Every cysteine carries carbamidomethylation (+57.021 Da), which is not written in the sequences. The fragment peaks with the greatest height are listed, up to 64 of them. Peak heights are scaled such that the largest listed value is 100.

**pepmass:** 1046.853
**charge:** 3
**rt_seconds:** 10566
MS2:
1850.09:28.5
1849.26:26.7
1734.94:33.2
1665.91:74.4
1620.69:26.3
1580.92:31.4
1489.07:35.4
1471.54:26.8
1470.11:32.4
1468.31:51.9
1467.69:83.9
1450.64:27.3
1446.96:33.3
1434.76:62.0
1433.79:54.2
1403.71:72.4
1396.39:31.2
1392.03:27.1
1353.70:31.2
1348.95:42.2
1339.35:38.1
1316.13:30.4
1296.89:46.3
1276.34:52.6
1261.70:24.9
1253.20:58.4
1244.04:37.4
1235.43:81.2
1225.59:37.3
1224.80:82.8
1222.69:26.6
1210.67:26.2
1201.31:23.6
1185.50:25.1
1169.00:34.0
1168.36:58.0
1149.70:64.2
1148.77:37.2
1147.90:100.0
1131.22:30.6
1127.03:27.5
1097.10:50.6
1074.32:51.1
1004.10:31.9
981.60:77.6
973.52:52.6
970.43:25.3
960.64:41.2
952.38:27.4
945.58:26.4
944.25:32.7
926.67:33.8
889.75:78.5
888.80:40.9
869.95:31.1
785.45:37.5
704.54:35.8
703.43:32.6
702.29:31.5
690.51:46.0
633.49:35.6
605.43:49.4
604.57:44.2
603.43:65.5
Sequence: VFEMTESQDPTMIGVAVDTIGILGSNVEGK at M+1 [40%]
Fragment matches: 633.49 y6, 690.51 y7, 973.52 y10, 1201.31 y24 2+, 1316.13 y26 2+, 952.38 b8, 1665.91 b15, 1168.36 b22 2+, 1224.80 b23 2+, 1253.20 b24 2+, 1296.89 b25 2+, 1353.70 b26 2+, 1467.69 b28 2+, 1074.32 b20-H2O 2+

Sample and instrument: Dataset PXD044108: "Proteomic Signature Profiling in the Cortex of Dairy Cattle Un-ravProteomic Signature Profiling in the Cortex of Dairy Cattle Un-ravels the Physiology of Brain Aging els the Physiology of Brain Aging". The biological source of the sample is Bos taurus. Sample details: material: brain cortex; health: healthy; treatment: adult (7-12 years). Protein digestion was performed with trypsin. The instrument was LTQ Orbitrap, and the fragmentation method was CID. Fragment m/z values are accurate only to about 0.5.